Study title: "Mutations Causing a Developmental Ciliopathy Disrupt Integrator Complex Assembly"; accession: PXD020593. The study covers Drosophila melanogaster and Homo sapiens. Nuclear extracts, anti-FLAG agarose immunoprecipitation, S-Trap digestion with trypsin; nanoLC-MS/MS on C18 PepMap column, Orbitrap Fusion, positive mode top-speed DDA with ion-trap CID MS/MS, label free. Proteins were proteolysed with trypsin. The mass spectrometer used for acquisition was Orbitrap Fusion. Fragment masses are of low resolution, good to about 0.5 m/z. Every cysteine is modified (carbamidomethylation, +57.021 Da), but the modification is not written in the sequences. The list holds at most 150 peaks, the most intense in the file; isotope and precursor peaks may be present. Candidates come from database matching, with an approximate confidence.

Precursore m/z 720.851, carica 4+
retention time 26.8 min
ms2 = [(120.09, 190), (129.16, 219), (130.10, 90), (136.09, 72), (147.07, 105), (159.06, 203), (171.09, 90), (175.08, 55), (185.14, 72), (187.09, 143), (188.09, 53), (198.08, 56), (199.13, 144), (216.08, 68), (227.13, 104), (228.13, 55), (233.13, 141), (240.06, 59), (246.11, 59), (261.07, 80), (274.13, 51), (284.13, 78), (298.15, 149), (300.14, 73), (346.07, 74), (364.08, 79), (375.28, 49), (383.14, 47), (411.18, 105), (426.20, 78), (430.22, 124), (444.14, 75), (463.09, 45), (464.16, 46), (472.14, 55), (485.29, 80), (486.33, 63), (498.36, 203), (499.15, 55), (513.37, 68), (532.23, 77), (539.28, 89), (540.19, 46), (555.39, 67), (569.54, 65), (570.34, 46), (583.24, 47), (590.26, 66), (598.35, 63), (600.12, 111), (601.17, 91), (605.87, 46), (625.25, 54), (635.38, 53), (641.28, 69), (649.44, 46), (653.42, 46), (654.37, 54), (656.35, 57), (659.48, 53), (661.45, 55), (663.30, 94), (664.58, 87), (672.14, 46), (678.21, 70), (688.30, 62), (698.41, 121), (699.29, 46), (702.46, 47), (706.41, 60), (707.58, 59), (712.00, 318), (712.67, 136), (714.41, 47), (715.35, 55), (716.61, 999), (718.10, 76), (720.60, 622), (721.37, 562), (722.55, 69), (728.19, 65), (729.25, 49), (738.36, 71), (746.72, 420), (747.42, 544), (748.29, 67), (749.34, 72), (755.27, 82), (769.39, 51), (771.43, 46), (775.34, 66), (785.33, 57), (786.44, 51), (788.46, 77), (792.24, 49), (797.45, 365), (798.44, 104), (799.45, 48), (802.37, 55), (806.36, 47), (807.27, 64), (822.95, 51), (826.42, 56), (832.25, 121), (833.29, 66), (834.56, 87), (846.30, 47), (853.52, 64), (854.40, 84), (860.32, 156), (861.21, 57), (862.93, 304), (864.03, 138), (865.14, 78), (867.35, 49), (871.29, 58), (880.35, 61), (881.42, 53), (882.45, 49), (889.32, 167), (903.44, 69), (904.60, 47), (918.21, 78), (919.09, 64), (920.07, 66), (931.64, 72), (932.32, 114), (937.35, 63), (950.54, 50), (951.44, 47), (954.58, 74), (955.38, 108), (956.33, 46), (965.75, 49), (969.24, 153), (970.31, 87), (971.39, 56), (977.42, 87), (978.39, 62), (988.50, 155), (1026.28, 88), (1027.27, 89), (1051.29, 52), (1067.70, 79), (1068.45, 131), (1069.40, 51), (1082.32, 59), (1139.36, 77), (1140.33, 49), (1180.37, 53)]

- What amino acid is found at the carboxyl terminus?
  K, lysine.

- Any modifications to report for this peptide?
  No, nothing to report.

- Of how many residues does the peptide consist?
  24 residues.

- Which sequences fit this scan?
  QSSWEKPEALMTPAELLHNQCPWK
Assignment confidence: confident

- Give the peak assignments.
  y1+ 147.07
imm(W) 159.06
b2+ 216.08
y3+ 430.22
y12+++ 498.36
y4+ 590.26
b5-H2O+ 600.12
y11++ 698.41
y18+++ 712.67
precursor-H2O++++ 716.61
y12++ 746.72
y19+++ 755.27
y13++ 797.45
y6+ 832.25
y6+ isotope 833.29
b15-H2O++ 834.56
y21+++ 860.32
y14++ 862.93
y22+++ 889.32
b8-NH3+ or y16++ 955.38
y7+ 969.24
y7+ isotope 970.31
y18++ 1068.45

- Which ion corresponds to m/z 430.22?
  mz=430.22; ion=y3+; description=the last 3 residues (PWK), charge 1+

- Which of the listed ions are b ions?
  b2.

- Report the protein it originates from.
  LD24714p (Prp40, Q9VQK5, Drosophila melanogaster), residues 75 to 98.